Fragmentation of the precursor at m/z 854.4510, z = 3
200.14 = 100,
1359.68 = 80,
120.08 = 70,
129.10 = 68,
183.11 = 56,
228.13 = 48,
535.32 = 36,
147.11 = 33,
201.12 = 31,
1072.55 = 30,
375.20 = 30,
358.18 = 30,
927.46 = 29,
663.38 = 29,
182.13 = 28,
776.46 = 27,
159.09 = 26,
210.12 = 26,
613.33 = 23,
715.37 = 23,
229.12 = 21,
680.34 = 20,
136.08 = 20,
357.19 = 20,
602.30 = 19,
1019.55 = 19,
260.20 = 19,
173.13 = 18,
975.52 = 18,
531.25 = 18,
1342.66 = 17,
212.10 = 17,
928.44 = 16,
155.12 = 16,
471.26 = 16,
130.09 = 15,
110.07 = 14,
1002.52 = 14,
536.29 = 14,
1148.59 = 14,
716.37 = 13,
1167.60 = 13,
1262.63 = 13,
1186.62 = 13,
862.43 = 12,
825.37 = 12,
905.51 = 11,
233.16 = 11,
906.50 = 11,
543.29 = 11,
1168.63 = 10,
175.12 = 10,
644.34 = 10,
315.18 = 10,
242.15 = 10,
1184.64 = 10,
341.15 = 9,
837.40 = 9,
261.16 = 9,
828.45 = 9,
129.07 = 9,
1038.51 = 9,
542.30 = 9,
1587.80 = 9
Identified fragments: 120.08 (Imm-F), 129.10 (y1-H2O), 130.09 (y1-NH3), 147.11 (y1), 159.09 (Imm-W), 200.14 (a2), 201.12 (int. DI-CO), 210.12 (b2-H2O), 212.10 (int. PN), 228.13 (b2), 229.12 (int. DI), 233.16 (int. FL-CO), 242.15 (int. LQ), 260.20 (y2), 261.16 (int. FL), 315.18 (int. WK), 357.19 (b3-H2O), 358.18 (b3-NH3), 375.20 (b3), 471.26 (b4-NH3), 535.32 (y4), 542.30 (b5-NH3), 543.29 (int. WKDI), 663.38 (y5), 680.34 (y11++), 776.46 (y6), 828.45 (b7-H2O), 905.51 (y7), 1002.52 (y8-NH3), 1019.55 (y8), 1072.55 (b9-NH3), 1148.59 (y9), 1167.60 (y19++), 1184.64 (b10-H2O), 1262.63 (y10), 1342.66 (y11-NH3), 1359.68 (y11), 1587.80 (y13)
Proposed peptide: QVFLATWKDIPNENELQFQIK
Confidence in the match: near certain
Formula: C119H181N29O34 | Mass error: -0.5 ppm | Intensity explained: 69% | Backbone bonds with an ion: 13 of 20 | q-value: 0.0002 | Taxon: Homo sapiens | Precursor neutral mass: 2560.331 Da

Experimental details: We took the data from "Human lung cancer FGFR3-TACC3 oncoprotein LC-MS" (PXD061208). Sampled organism(s): Homo sapiens. Recorded for this sample: strain: A549; material: cell lysate immunoprecipitate; genotype: FGFR3 overexpression; extract: anti-FLAG immunoprecipitation. The protein sample was treated with trypsin for digestion. Setup: Orbitrap Exploris 480, HCD.